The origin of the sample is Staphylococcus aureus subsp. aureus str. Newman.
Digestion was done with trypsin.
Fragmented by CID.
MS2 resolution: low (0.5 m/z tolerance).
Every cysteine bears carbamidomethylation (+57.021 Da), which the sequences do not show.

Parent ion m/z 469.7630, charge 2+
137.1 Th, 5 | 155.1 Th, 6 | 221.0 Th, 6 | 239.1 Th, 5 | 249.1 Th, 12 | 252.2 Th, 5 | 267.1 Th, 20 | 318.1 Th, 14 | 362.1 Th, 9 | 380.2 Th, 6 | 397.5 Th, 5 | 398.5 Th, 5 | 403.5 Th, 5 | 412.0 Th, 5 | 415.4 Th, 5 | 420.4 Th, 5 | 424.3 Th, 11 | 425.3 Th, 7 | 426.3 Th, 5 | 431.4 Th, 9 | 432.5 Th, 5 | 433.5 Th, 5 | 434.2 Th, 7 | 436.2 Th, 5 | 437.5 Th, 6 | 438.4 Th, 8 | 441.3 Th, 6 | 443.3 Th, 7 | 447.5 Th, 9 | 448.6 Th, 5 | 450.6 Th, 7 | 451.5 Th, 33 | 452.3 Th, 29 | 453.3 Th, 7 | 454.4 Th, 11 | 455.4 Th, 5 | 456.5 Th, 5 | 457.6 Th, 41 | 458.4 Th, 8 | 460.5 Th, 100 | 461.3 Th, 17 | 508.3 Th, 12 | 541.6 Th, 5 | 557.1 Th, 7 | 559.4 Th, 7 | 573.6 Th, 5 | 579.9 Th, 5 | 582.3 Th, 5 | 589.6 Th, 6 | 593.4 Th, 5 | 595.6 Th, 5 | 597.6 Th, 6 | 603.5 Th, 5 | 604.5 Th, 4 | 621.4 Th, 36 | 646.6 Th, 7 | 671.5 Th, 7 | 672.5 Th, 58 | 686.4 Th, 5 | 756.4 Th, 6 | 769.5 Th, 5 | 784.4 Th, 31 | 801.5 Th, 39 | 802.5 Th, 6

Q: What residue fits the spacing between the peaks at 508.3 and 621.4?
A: The match is leucine or isoleucine (L/I): gap 113.1, residue mass 113.1.

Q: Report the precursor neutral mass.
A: It is 937.511 Da, since (m/z − 1.00728) × 2 gives that value.

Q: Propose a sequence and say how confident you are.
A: HEIQLYK(+8.01)
How sure: 99%
Competing matches: none found

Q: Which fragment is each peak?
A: y1-H2O (137.1) | y1 (155.1) | a2 (239.1) | b2-H2O (249.1) | b2 (267.1) | y2 (318.1) | b3 (380.2) | y3 (431.4) | precursor-H2O²⁺ (460.5) | b4 (508.3) | y4 (559.4) | a5 (593.4) | b5 (621.4) | y5 (672.5) | a6 (756.4) | b6 (784.4) | y6 (801.5) | y6 isotope (802.5)

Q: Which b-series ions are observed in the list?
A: b2, b3, b4, b5 and b6.

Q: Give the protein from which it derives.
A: Uncharacterized protein (NWMN_1764, A0A0H3K924), residues 16 to 22.

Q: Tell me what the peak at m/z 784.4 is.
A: m/z: 784.4 | Ion: b6 | Description: the first 6 residues (HEIQLY), charge 1+

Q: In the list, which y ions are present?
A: y1, y2, y3, y4, y5 and y6.